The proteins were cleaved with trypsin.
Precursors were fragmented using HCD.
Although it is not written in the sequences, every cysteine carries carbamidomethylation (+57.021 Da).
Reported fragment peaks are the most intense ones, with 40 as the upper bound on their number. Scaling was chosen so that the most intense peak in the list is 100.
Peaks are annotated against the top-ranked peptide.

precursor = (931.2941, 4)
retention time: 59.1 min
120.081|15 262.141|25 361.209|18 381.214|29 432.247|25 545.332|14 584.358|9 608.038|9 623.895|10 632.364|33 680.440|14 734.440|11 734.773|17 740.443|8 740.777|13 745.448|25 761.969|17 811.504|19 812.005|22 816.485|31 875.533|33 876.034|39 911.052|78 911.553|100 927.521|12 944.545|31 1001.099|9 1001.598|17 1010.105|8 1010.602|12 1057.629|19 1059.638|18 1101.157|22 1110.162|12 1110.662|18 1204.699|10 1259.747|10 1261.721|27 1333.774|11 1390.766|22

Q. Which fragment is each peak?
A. y2 at 262.141, y3 at 361.209, y4 at 432.247, y5 at 545.332, y6 at 632.364, y7 at 745.448, y8 at 816.485, y9 at 944.545, y10 at 1057.629, y11 at 1204.699, y12 at 1261.721, y13 at 1390.766, b11 2+ at 623.895, b12 2+ at 680.440, b13 2+ at 761.969, b14 2+ at 811.504, b15 2+ at 875.533, b16 2+ at 911.052, b18 2+ at 1010.105, b19 2+ at 1059.638, b20 2+ at 1110.162, b20 3+ at 740.443, y9-NH3 at 927.521, b18-H2O 2+ at 1001.099, b18-NH3 2+ at 1001.598, b20-H2O 2+ at 1101.157, Imm-F at 120.081, b20 3+ isotope at 740.777, b14 2+ isotope at 812.005, b15 2+ isotope at 876.034, b16 2+ isotope at 911.553, b18 2+ isotope at 1010.602, b20 2+ isotope at 1110.662

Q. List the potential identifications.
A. {"VLRKLPFLAHALYVQAPTVTIEGFLQALSLAVDK": 0.99}